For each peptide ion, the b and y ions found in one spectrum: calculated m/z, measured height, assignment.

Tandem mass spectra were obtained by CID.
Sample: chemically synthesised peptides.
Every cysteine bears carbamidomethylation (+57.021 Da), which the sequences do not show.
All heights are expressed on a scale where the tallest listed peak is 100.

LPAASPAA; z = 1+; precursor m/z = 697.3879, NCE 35
<peaks>
[211.144:3] [b(2)]
[258.145:23] [y(3)]
[282.181:5] [b(3)]
[345.177:18] [y(4)]
[353.218:8] [b(4)]
[416.214:3] [y(5)]
[440.250:100] [b(5)]
[537.303:5] [b(6)]
[584.304:17] [y(7)]
[608.340:28] [b(7)]
</peaks>

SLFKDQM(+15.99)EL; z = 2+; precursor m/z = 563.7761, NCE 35
<peaks>
[201.123:25] [b(2)]
[261.145:6] [y(2)]
[348.192:14] [b(3)]
[390.184:2] [y(6)++]
[408.180:12] [y(3)]
[433.707:6] [b(7)++]
[463.718:30] [y(7)++]
[476.287:10] [b(4)]
[498.229:83] [b(8)++]
[520.260:8] [y(8)++]
[536.238:5] [y(4)]
[591.314:7] [b(5)]
[651.265:19] [y(5)]
[719.372:12] [b(6)]
[779.360:28] [y(6)]
[866.408:27] [b(7)]
[926.429:100] [y(7)]
[995.450:15] [b(8)]
</peaks>

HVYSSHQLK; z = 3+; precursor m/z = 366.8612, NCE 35
<peaks>
[147.113:10] [y(1)]
[237.135:32] [b(2)]
[260.197:6] [y(2)]
[263.161:24] [y(4)++]
[306.677:8] [y(5)++]
[350.193:5] [y(6)++]
[356.164:13] [b(6)++]
[388.255:14] [y(3)]
[400.198:7] [b(3)]
[420.193:100] [b(7)++]
[431.725:61] [y(7)++]
[476.735:21] [b(8)++]
[481.259:35] [y(8)++]
[487.230:9] [b(4)]
[525.314:19] [y(4)]
[574.262:7] [b(5)]
[612.346:9] [y(5)]
[699.378:13] [y(6)]
[711.321:6] [b(6)]
</peaks>

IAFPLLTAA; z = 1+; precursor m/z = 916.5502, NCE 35
<peaks>
[429.250:3] [b(4)]
[542.334:10] [b(5)]
[585.361:38] [y(6)]
[655.418:40] [b(6)]
[732.429:22] [y(7)]
[756.465:28] [b(7)]
[803.466:3] [y(8)]
[827.503:100] [b(8)]
</peaks>

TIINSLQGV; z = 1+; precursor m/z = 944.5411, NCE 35
<peaks>
[303.166:4] [y(3)]
[416.250:7] [y(4)]
[442.266:6] [b(4)]
[503.282:12] [y(5)]
[529.298:24] [b(5)]
[617.325:33] [y(6)]
[642.382:69] [b(6)]
[730.409:57] [y(7)]
[770.441:100] [b(7)]
[827.462:74] [b(8)]
</peaks>

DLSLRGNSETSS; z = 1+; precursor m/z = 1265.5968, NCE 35
<peaks>
[585.336:5] [b(5)]
[756.400:2] [b(7)]
[837.370:2] [y(8)]
[843.432:2] [b(8)]
[950.454:3] [y(9)]
[972.474:14] [b(9)]
[1037.486:5] [y(10)]
[1073.522:3] [b(10)]
[1150.570:100] [y(11)]
[1160.554:7] [b(11)]
</peaks>

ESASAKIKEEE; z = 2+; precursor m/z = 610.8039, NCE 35
<peaks>
[217.082:2] [b(2)]
[277.103:10] [y(2)]
[288.119:5] [b(3)]
[344.187:8] [b(7)++]
[388.213:10] [y(6)++]
[406.146:10] [y(3)]
[408.235:10] [b(8)++]
[423.732:10] [y(7)++]
[446.188:20] [b(5)]
[467.248:27] [y(8)++]
[472.756:10] [b(9)++]
[502.767:80] [y(9)++]
[534.241:60] [y(4)]
[537.277:73] [b(10)++]
[546.283:100] [y(10)++]
[574.283:27] [b(6)]
[647.325:77] [y(5)]
[687.367:38] [b(7)]
[775.420:62] [y(6)]
[815.462:30] [b(8)]
[846.457:58] [y(7)]
[933.489:48] [y(8)]
[944.505:22] [b(9)]
[1004.526:18] [y(9)]
[1073.547:10] [b(10)]
[1091.558:8] [y(10)]
</peaks>

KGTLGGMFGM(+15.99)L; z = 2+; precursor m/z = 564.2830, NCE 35
<peaks>
[186.124:1] [b(2)]
[279.137:11] [y(2)]
[287.171:2] [b(3)]
[336.159:18] [y(3)]
[400.255:11] [b(4)]
[425.218:7] [b(9)++]
[457.277:12] [b(5)]
[483.227:32] [y(4)]
[498.736:100] [b(10)++]
[514.298:9] [b(6)]
[614.268:4] [y(5)]
[645.339:48] [b(7)]
[671.289:5] [y(6)]
[728.311:17] [y(7)]
[792.407:51] [b(8)]
[841.395:4] [y(8)]
[849.429:38] [b(9)]
[942.442:1] [y(9)]
[996.464:36] [b(10)]
</peaks>

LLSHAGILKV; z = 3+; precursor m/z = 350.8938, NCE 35
<peaks>
[118.086:2] [y(1)]
[226.137:2] [b(4)++]
[227.175:16] [b(2)]
[246.181:1] [y(2)]
[261.655:2] [b(5)++]
[300.708:5] [y(6)++]
[314.207:1] [b(3)]
[359.265:2] [y(3)]
[369.237:28] [y(7)++]
[412.753:100] [y(8)++]
[451.266:2] [b(4)]
[467.298:3] [b(9)++]
[469.295:43] [y(9)++]
[472.349:1] [y(4)]
[529.371:3] [y(5)]
[579.325:3] [b(6)]
[600.408:4] [y(6)]
[692.409:1] [b(7)]
</peaks>

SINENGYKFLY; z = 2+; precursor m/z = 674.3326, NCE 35
<peaks>
[201.123:3] [b(2)]
[295.165:23] [y(2)]
[315.166:4] [b(3)]
[442.234:8] [y(3)]
[444.209:7] [b(4)]
[452.732:2] [y(7)++]
[453.719:2] [b(8)++]
[517.253:2] [y(8)++]
[527.254:17] [b(9)++]
[558.252:9] [b(5)]
[570.329:58] [y(4)]
[574.275:100] [y(9)++]
[583.796:98] [b(10)++]
[615.273:6] [b(6)]
[630.817:2] [y(10)++]
[733.392:8] [y(5)]
[778.337:12] [b(7)]
[790.413:20] [y(6)]
[904.456:19] [y(7)]
[906.432:16] [b(8)]
[1033.499:7] [y(8)]
[1053.500:61] [b(9)]
[1147.542:22] [y(9)]
[1166.584:53] [b(10)]
</peaks>

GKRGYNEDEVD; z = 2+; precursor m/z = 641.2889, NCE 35
<peaks>
[233.113:2] [y(2)]
[342.225:2] [b(3)]
[403.201:2] [b(7)++]
[460.715:18] [b(8)++]
[525.236:31] [b(9)++]
[548.731:3] [y(9)++]
[562.310:5] [b(5)]
[574.770:100] [b(10)++]
[676.353:4] [b(6)]
[720.268:1] [y(6)]
[805.395:7] [b(7)]
[920.422:18] [b(8)]
[1049.465:8] [b(9)]
[1096.454:2] [y(9)]
</peaks>

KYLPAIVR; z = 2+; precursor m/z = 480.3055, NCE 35
<peaks>
[175.119:2] [y(1)]
[274.187:5] [y(2)]
[278.184:3] [y(5)++]
[292.166:10] [b(2)]
[334.726:2] [y(6)++]
[387.271:17] [y(3)]
[405.250:21] [b(3)]
[416.258:1] [y(7)++]
[458.309:6] [y(4)]
[555.361:100] [y(5)]
[668.445:59] [y(6)]
[686.424:1] [b(6)]
[785.492:2] [b(7)]
[831.509:81] [y(7)]
</peaks>

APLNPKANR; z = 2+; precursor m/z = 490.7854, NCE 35
<peaks>
[169.097:10] [b(2)]
[175.119:21] [y(1)]
[244.651:3] [y(4)++]
[282.181:7] [b(3)]
[289.162:4] [y(2)]
[293.177:9] [y(5)++]
[311.190:4] [b(6)++]
[346.708:6] [b(7)++]
[350.198:28] [y(6)++]
[360.199:15] [y(3)]
[396.224:43] [b(4)]
[403.730:12] [b(8)++]
[406.741:27] [y(7)++]
[455.267:82] [y(8)++]
[585.347:100] [y(5)]
[621.372:16] [b(6)]
[692.409:4] [b(7)]
[699.390:51] [y(6)]
[806.452:10] [b(8)]
[812.474:18] [y(7)]
</peaks>

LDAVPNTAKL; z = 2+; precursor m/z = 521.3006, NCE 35
<peaks>
[229.118:12] [b(2)]
[260.197:3] [y(2)]
[300.155:20] [b(3)]
[322.192:2] [y(6)++]
[331.234:1] [y(3)]
[371.727:25] [y(7)++]
[399.224:33] [b(4)]
[407.245:2] [y(8)++]
[432.282:2] [y(4)]
[455.753:24] [b(9)++]
[464.759:6] [y(9)++]
[496.277:3] [b(5)]
[643.377:100] [y(6)]
[711.367:1] [b(7)]
[742.446:7] [y(7)]
[782.404:5] [b(8)]
[813.483:20] [y(8)]
[910.499:5] [b(9)]
[928.510:3] [y(9)]
</peaks>